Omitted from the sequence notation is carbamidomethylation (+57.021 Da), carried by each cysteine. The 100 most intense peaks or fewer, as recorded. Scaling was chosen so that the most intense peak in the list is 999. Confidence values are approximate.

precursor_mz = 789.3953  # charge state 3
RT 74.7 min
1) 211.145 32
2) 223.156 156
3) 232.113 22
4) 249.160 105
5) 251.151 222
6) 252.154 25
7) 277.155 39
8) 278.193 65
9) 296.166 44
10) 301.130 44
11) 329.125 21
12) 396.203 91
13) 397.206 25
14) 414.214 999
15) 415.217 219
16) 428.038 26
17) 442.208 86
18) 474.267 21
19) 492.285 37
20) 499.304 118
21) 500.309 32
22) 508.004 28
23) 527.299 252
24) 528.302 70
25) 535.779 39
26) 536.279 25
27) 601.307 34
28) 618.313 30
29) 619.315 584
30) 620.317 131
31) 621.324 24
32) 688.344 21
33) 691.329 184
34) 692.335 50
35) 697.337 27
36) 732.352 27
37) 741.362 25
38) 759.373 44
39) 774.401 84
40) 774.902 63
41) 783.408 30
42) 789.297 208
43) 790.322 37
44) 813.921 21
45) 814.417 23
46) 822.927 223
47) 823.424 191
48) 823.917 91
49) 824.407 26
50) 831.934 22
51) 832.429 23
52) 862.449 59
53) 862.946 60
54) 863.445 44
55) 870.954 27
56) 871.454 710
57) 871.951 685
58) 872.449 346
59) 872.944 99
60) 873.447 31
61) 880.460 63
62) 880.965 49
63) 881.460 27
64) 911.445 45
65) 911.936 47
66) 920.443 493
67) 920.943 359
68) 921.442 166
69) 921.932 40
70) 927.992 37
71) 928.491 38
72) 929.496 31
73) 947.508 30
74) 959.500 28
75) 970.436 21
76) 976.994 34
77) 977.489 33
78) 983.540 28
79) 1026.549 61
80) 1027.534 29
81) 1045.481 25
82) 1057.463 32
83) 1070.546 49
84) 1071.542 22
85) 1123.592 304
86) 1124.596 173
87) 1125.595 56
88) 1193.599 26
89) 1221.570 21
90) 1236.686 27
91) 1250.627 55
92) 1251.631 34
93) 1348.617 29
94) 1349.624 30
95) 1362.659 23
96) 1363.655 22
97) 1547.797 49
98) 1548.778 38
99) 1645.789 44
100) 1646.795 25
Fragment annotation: 296.166 y2+ +DR[Label:13C(6)], 619.315 y5+ +PPE, 970.436 y8+ +IAS[Phospho], 1057.463 y9+ +S, 1348.617 y12+ +GPH, 1645.789 y15+ +PTV, 920.443 y17++ +PP, 976.994 y18++ +L, 277.155 b2+ +LY, 414.214 b3+ +H, 527.299 b4+ +L, 601.307 y5-H2O+, 688.344 y6-H3PO4+, 759.373 y7-H3PO4+, 959.500 y9-H3PO4+, 1193.599 y11-H3PO4+, 1250.627 y12-H3PO4+, 1547.797 y15-H3PO4+, 774.401 y15-H3PO4++, 822.927 y16-H3PO4++, 871.454 y17-H3PO4++, 911.445 y17-H2O++, 911.936 y17-NH3++, 927.992 y18-H3PO4++, 396.203 b3-H2O+, 249.160 a2+, 499.304 a4+, 211.145 int LP, 223.156 int HL-CO, 251.151 int HL, 301.130 int YH, 492.285 int PPPTV, 252.154 int HL 13C, 397.206 b3-H2O+ 13C, 415.217 b3+ 13C, 500.309 a4+ 13C, 528.302 b4+ 13C, 620.317 y5+ 13C, 621.324 y5+ 13C2, 774.902 y15-H3PO4++ 13C, 823.424 y16-H3PO4++ 13C, 871.951 y17-H3PO4++ 13C, 872.449 y17-H3PO4++ 13C2, 872.944 y17-H3PO4++ 13C3, 920.943 y17++ 13C, 921.442 y17++ 13C2, 928.491 y18-H3PO4++ 13C, 977.489 y18++ 13C, 1251.631 y12-H3PO4+ 13C, 1349.624 y12+ 13C, 1646.795 y15+ 13C
Candidate peptides:
1. LYHLPPPTVGPHSIAS[Phospho]PPEDR[Label:13C(6)] 99%
Molecular formula: C98[13C]6H159N28O33P
Mass error: +3.3 ppm
From protein: Neuron navigator 1 (NAV1, Q8NEY1)
Precursor neutral mass: 2365.164 Da
Residues whose order the peaks leave open: L1-Y2, P7-V9, G10-H12, I14-S16, P17-E19, D20-R21

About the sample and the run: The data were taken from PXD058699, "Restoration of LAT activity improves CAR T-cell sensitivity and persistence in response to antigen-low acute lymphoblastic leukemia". Biological source: Homo sapiens. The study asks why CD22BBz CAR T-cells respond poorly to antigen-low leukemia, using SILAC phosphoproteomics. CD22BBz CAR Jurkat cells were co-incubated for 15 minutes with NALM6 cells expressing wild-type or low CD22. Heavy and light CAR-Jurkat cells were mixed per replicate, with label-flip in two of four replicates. Recorded for this sample: strain: Jurkat (CD22BBz CAR clone) co-incubated with NALM6; material: cells; time: 15 min co-incubation; extract: phosphopeptides (TiO2 and Fe-NTA enrichment); fraction: high pH fraction 11. The proteins were cleaved with trypsin. Instrument used: Q Exactive HF-X. Fragmentation used: HCD.